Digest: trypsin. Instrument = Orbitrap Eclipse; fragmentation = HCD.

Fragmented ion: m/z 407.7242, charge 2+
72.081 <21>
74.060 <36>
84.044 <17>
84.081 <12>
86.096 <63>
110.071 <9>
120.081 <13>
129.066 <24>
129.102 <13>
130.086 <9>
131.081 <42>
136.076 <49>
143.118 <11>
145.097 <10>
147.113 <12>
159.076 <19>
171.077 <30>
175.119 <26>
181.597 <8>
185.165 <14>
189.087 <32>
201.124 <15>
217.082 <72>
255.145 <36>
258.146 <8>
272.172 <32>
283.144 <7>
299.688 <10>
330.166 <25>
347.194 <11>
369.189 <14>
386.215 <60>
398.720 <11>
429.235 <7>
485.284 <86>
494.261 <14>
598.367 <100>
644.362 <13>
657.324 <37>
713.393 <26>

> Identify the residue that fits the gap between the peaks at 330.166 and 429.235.
The match is valine (V): gap 99.069, residue mass 99.068.

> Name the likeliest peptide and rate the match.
{"TDLVNPR": "near certain, 99%"}

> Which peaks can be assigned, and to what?
y5+ = 598.367; y4+ = 485.284; b2+ = 217.082; immonium L/I = 86.096; y3+ = 386.215; y2-NH3+ = 255.145; a1+ = 74.060; a2+ = 189.087; y2+ = 272.172; y6+ = 713.393; y1+ = 175.119; b3+ = 330.166; immonium V = 72.081; y3-NH3+ = 369.189; precursor-H2O++ = 398.720; y5++ = 299.688; b4+ = 429.235

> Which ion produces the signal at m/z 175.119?
The peak at m/z 175.119 is y1+: the last residue (R), charge 1+.